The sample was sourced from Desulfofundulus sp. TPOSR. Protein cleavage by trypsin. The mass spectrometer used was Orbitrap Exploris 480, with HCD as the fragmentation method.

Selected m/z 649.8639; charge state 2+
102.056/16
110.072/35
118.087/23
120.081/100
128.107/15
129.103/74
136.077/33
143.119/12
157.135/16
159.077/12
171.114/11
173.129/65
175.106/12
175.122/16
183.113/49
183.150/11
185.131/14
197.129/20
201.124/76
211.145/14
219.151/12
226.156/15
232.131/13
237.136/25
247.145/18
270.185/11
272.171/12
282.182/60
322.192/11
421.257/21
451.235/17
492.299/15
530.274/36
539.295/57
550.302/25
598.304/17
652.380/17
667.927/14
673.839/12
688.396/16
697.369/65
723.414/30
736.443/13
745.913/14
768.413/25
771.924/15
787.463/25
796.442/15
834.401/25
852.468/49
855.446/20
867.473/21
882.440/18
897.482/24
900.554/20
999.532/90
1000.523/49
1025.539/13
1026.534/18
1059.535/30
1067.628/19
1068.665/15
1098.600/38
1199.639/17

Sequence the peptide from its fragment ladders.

A neutral mass of 1297.713 Da follows from the precursor at m/z 649.8639 with charge 2+.

y ions read from the C-terminal end; the starting point is water plus a proton (19.018):
y1 118.087: +99.069 = V
y2 175.106: +57.019 = G
y3 232.131: +57.025 = G
y ion 539.295: +307.164 = an unresolved gap
y ion 652.380: +113.085 = L/I
y ion 723.414: +71.034 = A
y ion 852.468: +129.054 = E
y ion 999.532: +147.064 = F
y ion 1098.600: +99.068 = V
y ion 1199.639: +101.039 = T
What remains between the final y ion and the whole peptide (MH+)? 99.08 = V

The b series goes from the N-terminus, and its starting value is a proton (1.007):
b2 201.124: +200.117 = a gap (could be L/I + S, or T + V, in either order)
b ion 897.482: +696.358 = an unresolved gap

Between the cleavages of b 897.482 and y 539.295, by the precursor mass: 137.05 = H
Between the cleavages of b 897.482 and y 232.131, by the precursor mass: 170.11 = a gap (could be A + V, or G + L/I, in either order)

From these steps alone: VTVFEALH{170.11}GGV. L is written for L/I.

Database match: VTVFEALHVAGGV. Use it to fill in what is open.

170.11 Da is VA, whose residues add up to 170.106.
Whole peptide: calculated 1297.703 Da, measured 1297.713.

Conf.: 99%
Marked peaks:
| m/z | ion |
|---|---|
| 102.056 | immonium E |
| 110.072 | immonium H |
| 118.087 | y1 |
| 120.081 | immonium F |
| 143.119 | VA-CO internal |
| 171.114 | VA internal |
| 173.129 | a2 |
| 175.106 | y2 |
| 183.113 | b2-H2O |
| 201.124 | b2 |
| 219.151 | VF-CO internal |
| 232.131 | y3 |
| 237.136 | HV internal |
| 247.145 | VF internal |
| 282.182 | b3-H2O |
| 421.257 | ALHV internal |
| 539.295 | y6 |
| 652.380 | y7 |
| 723.414 | y8 |
| 852.468 | y9 |
| 897.482 | b8 |
| 999.532 | y10 |
| 1098.600 | y11 |
| 1199.639 | y12 |